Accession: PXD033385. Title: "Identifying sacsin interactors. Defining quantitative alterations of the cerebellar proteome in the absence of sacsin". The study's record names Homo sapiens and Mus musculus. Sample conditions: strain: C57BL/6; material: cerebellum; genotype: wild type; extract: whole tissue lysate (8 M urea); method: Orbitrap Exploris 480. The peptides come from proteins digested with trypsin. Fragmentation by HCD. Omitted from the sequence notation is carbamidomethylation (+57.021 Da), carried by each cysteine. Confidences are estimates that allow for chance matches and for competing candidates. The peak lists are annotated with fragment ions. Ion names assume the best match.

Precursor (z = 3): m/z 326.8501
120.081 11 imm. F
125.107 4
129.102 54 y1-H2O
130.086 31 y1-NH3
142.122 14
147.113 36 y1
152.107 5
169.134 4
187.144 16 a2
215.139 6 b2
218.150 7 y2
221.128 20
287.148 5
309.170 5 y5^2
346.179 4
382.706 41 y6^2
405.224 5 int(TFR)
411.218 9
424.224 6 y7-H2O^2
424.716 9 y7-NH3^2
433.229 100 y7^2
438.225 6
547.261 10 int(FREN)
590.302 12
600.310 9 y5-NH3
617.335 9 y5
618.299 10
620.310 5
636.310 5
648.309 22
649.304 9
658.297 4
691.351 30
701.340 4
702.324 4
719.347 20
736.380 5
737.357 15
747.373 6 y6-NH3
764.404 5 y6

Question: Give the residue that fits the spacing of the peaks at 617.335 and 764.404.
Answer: With a residue mass of 147.068, phenylalanine (F) matches the gap of 147.069.

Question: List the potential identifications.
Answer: LTFRENAK, firm